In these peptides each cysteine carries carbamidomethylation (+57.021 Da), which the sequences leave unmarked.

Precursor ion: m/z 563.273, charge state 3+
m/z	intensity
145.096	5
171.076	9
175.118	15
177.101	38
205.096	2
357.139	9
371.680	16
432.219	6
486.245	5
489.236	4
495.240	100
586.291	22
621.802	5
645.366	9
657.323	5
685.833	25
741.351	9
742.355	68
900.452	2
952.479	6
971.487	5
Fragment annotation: 495.240 = y16^3+; 742.355 = y16^2+; 177.101 = a2; 685.833 = y15^2+; 175.118 = y1; 171.076 = int(P[Oxidation]G); 357.139 = int(P[Oxidation]GAD); 432.219 = y4; 657.323 = y14^2+; 621.802 = y13^2+; 971.487 = y10; 486.245 = y10^2+; 900.452 = y9; 205.096 = b2
Suggested sequence: GFP[Oxidation]GADGVAGP[Oxidation]KGP[Oxidation]AGER (40%); or anything else (60%)

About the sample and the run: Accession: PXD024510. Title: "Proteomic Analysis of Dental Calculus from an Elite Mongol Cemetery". This sample is of Homo sapiens origin. The sample: material: dental calculus (archaeological); extract: SP3 protein extraction, trypsin digest. Proteins were proteolysed with trypsin. MS instrument: Q Exactive.